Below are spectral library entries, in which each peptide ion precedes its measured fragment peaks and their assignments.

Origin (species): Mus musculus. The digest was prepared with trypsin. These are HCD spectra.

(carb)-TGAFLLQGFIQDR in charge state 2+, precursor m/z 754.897
103.076: 16
120.081: 15 (imm(F))
127.051: 4
133.086: 5
140.107: 4
141.066: 2
143.118: 1
145.061: 2 (b1)
147.102: 5
154.123: 23
157.134: 9
159.077: 3
170.118: 4
171.150: 42
172.134: 2
173.165: 3
175.112: 1
175.120: 26 (y1)
184.063: 1
184.072: 27 (b2-H2O)
187.145: 1
197.129: 1
199.181: 2
202.083: 17 (b2)
219.114: 2 (internal AF)
230.114: 4
231.114: 1
233.165: 4 (internal FL-CO)
242.151: 2 (internal LQ)
245.125: 18 (a3)
255.109: 2 (b3-H2O)
261.160: 8 (internal FL)
273.120: 100 (b3)
276.135: 8 (internal GAF)
290.147: 7 (y2)
293.223: 5
305.223: 1
307.239: 14
309.219: 3
311.234: 2
323.234: 6
324.217: 1
324.265: 4
327.228: 7
339.228: 2
340.260: 1
341.244: 9
349.187: 3
361.224: 1
377.183: 3
386.267: 1
389.218: 4 (internal FIQ)
392.193: 6 (a4)
396.253: 2
397.234: 1
401.179: 2 (y3-NH3)
401.219: 2
403.163: 2
410.267: 1
411.248: 2
418.206: 13 (y3)
420.189: 72 (b4)
423.217: 1 (y7-H2O^2)
428.276: 2
446.242: 1 (internal LQGF)
462.272: 1
472.256: 1
490.265: 2
502.300: 1 (internal FLLQ)
531.290: 12 (y4)
533.273: 23 (b5)
549.366: 1
646.358: 3 (b6)
678.358: 10 (y5)
718.357: 2 (y6-NH3)
735.380: 66 (y6)
831.441: 3 (b8)
845.430: 5 (y7-H2O)
846.412: 12 (y7-NH3)
863.439: 58 (y7)
941.484: 4
959.500: 2 (y8-NH3)
976.524: 69 (y8)
1072.582: 3 (y9-NH3)
1089.609: 38 (y9)
1236.675: 21 (y10)
1364.736: 1 (y12)
How sure: 90%